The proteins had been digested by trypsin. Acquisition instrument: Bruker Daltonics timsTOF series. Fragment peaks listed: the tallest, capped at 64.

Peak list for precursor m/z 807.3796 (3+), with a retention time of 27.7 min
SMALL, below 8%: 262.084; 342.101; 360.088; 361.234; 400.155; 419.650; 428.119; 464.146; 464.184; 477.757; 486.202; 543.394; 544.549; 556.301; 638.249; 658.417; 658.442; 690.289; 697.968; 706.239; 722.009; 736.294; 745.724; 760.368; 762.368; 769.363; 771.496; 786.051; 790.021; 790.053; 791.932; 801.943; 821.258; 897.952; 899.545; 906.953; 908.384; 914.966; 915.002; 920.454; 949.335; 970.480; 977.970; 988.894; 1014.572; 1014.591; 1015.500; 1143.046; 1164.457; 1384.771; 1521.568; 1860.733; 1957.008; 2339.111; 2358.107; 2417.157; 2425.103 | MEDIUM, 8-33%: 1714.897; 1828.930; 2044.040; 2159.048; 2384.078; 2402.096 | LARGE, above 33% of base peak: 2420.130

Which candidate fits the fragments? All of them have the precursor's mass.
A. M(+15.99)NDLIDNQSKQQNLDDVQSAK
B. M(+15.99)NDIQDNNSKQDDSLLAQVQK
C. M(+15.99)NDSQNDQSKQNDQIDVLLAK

C fits best.

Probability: 0.99
Fragment annotation:
y5: 543.394
y6: 658.417
y7: 771.496
y8: 899.545
y9: 1014.591
y12: 1384.771
y15: 1714.897
y16: 1828.930
y16++: 914.966
y17: 1957.008
y18: 2044.040
y19: 2159.048
b2: 262.084
b4: 464.146
b6: 706.239
b7: 821.258
b8: 949.335
b10: 1164.457
b13: 1521.568
y10-NH3++: 556.301
y14-NH3++: 791.932
y17-NH3++: 970.480
b3-NH3: 360.088
b11-NH3++: 638.249
b16-NH3: 1860.733
prec-CH4SO+++: 786.051
prec: 2420.130